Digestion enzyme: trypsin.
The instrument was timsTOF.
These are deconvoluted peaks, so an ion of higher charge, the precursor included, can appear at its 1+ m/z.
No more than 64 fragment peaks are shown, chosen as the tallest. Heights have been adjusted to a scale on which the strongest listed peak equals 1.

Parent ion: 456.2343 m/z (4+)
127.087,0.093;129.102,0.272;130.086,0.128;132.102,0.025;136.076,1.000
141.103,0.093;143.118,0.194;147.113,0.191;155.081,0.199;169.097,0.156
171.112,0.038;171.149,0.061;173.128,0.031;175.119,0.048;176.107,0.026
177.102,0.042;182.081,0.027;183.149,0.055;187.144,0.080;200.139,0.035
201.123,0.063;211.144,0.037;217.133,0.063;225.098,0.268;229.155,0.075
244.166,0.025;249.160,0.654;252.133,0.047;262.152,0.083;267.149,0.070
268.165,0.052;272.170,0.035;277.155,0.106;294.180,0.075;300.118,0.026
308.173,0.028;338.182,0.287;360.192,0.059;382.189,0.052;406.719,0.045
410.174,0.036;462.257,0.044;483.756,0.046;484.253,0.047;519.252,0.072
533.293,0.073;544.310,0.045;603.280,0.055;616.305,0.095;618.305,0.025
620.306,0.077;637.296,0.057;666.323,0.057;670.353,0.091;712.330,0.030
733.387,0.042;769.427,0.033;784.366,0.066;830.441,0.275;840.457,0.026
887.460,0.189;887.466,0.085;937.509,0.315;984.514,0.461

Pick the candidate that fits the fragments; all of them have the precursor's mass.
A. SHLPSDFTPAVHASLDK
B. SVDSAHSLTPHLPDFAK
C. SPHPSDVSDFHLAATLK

The answer is SHLPSDFTPAVHASLDK, option A. b and y ion matches: 12 for A, 1 for B and 1 for C.

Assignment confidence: 99%
Fragment matches: y_1-H2O+ 129.102, y_1-NH3+ 130.086, y_1+ 147.113, b_2+ 225.098, y_5++ 267.149, internal-PAV 268.165, internal-PSD 300.118, internal-AVH 308.173, b_3+ 338.182, y_4+ 462.257, y_5+ 533.293, b_6+ 637.296, y_6+ 670.353, y_7+ 769.427, b_7+ 784.366, y_8+ 840.457, y_9+ 937.509